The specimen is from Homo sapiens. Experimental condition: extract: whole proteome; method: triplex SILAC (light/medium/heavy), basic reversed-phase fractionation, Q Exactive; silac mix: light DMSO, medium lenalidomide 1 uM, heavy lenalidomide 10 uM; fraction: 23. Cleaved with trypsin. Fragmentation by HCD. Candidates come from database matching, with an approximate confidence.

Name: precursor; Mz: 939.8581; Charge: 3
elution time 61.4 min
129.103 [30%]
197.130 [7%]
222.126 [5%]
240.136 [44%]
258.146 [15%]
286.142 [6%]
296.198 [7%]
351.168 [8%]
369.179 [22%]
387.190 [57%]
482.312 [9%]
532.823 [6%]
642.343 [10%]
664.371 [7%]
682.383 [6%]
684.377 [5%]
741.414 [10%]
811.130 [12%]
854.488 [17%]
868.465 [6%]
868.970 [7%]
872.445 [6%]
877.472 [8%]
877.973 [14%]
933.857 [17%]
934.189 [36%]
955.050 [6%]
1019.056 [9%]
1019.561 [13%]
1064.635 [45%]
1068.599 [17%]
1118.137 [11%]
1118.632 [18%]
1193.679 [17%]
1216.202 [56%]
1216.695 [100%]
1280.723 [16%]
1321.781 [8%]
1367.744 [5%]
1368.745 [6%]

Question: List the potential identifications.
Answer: EKEPVVVETVEEKKEPILVC[Carbamidomethyl]PPLR
Probability: 0.99

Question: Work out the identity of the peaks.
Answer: y4 at 482.312, y5 at 642.343, y6 at 741.414, y9 at 1064.635, y9^2 at 532.823, y10 at 1193.679, y11 at 1321.781, y17^2 at 1019.056, y18^2 at 1068.599, y19^2 at 1118.137, y21^2 at 1216.202, y21^3 at 811.130, y22^2 at 1280.723, b2 at 258.146, b3 at 387.190, b6 at 682.383, b15^2 at 877.472, b2-18 at 240.136, b3-18 at 369.179, b6-18 at 664.371, b15-18^2 at 868.465, precursor-18^3 at 933.857, precursor-17^3 at 934.189, int PV at 197.130, int PVV at 296.198, b15-18^2 isotope at 868.970, b15^2 isotope at 877.973, y17^2 isotope at 1019.561, y19^2 isotope at 1118.632, y21^2 isotope at 1216.695